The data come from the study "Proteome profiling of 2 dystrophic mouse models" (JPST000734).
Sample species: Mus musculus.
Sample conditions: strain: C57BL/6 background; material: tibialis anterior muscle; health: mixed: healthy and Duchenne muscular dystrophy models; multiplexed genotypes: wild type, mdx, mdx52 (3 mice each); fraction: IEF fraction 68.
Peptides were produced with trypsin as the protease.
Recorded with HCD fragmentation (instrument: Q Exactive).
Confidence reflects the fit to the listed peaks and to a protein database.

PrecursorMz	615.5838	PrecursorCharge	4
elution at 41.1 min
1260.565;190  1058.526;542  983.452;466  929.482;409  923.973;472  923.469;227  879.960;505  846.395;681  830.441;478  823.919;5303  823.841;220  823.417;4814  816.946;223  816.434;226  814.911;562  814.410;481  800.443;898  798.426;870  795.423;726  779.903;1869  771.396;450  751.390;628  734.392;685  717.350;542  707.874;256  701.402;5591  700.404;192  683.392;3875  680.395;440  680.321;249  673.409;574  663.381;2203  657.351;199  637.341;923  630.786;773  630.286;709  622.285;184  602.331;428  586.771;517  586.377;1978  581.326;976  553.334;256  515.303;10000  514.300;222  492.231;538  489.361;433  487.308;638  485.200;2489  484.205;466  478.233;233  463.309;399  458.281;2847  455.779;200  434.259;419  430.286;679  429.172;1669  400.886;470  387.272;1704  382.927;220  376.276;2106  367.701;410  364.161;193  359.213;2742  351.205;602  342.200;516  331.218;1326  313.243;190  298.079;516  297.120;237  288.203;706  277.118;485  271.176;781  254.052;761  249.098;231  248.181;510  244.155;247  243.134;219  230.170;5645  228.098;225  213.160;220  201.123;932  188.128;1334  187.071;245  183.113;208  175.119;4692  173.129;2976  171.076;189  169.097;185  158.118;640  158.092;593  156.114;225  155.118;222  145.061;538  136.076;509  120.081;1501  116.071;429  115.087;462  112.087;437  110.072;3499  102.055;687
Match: [TMT6plex]-EVGVSISGSTVREEHFEVLR
How sure: 99%
Modified residues: a TMT 6/10/11-plex tag on the N-terminus
Monoisotopic mass: 2458.3019 Da
Error: +1.7 ppm
Explained intensity: 71%
Measured neutral mass: 2458.306 Da
Peak labels: 102.055 = immonium E, 110.072 = immonium H, 112.087 = immonium R-NH3, 120.081 = immonium F, 145.061 = internal-SG, 158.092 = y1-NH3, 173.129 = internal-SI-CO, 175.119 = y1, 183.113 = internal-SI-H2O, 201.123 = internal-SI, 213.160 = internal-VL, 230.170 = whole tag, 271.176 = y2-NH3, 277.118 = internal-FE, 288.203 = y2, 331.218 = a1, 342.200 = internal-EVL, 359.213 = b1, 387.272 = y3, 430.286 = a2, 458.281 = b2, 487.308 = a3, 515.303 = b3, 657.351 = y10^2+, 663.381 = y5, 673.409 = a5, 683.392 = b5-H2O, 701.402 = b5, 707.874 = y11^2+, 751.390 = y12^2+, 771.396 = y13-NH3^2+, 779.903 = y13^2+, 800.443 = y6, 814.410 = y14-H2O^2+, 814.911 = y14-NH3^2+, 823.417 = y14^2+, 823.919 = y14^2+ iso1, 830.441 = b14^2+, 879.960 = y15^2+, 923.469 = y16^2+, 923.973 = y16^2+ iso1, 929.482 = y7, 1058.526 = y8